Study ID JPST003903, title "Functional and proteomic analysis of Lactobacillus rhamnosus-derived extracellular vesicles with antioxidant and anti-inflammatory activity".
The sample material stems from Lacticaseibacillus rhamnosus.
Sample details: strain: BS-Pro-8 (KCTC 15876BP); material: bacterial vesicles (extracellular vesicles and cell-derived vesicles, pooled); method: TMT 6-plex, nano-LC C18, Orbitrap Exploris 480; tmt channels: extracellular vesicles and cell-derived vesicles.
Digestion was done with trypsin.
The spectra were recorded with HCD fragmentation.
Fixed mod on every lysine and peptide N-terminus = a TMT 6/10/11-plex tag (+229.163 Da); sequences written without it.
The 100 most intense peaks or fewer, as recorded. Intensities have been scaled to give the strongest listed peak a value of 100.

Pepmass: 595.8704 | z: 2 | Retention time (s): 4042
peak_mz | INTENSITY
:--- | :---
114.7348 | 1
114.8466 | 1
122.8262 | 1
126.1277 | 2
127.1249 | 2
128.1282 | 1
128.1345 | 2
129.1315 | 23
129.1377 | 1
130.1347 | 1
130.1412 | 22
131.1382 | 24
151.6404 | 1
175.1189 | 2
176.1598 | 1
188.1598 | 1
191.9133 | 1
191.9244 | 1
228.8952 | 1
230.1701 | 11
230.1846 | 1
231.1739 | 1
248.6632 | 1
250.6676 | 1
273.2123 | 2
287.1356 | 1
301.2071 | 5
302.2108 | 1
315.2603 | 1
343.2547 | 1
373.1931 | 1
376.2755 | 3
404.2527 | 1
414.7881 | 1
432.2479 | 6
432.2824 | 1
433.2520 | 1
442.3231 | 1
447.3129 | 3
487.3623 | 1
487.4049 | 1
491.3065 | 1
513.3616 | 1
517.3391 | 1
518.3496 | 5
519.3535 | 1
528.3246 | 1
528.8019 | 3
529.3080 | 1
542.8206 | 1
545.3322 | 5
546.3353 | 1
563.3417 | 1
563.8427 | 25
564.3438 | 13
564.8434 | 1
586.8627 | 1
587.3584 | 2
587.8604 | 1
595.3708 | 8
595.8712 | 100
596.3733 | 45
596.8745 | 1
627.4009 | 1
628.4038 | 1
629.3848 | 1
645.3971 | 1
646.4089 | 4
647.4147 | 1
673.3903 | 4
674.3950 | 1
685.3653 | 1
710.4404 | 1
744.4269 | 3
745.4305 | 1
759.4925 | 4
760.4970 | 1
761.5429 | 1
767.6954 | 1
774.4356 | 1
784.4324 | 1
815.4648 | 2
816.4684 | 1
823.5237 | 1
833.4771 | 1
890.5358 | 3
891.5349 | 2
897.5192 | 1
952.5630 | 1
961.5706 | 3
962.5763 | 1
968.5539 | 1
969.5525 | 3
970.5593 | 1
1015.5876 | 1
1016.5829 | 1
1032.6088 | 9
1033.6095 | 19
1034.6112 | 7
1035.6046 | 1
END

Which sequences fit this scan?
1) AMLQAAK (very high, 99%)

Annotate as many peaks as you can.
126.1277: reporter ion, 127.1249: reporter ion, 128.1282: reporter ion, 128.1345: reporter ion, 129.1315: reporter ion, 129.1377: reporter ion, 130.1347: reporter ion, 130.1412: reporter ion, 131.1382: reporter ion, 230.1701: whole tag, 231.1739: whole tag isotope, 273.2123: a1, 301.2071: b1, 302.2108: b1 isotope, 373.1931: internal MLQ, 376.2755: y1, 404.2527: a2, 432.2479: b2, 433.2520: b2 isotope, 447.3129: y2, 517.3391: a3, 518.3496: y3, 519.3535: y3 isotope, 545.3322: b3, 546.3353: b3 isotope, 586.8627: parent-H2O^2+, 587.3584: parent-NH3^2+, 587.8604: parent-NH3^2+ isotope, 595.8712: parent^2+, 596.3733: parent^2+ isotope, 596.8745: parent^2+ 2nd isotope, 629.3848: y4-NH3, 645.3971: a4, 646.4089: y4, 647.4147: y4 isotope, 673.3903: b4, 674.3950: b4 isotope, 744.4269: b5, 745.4305: b5 isotope, 759.4925: y5, 760.4970: y5 isotope, 815.4648: b6, 816.4684: b6 isotope, 890.5358: y6, 891.5349: y6 isotope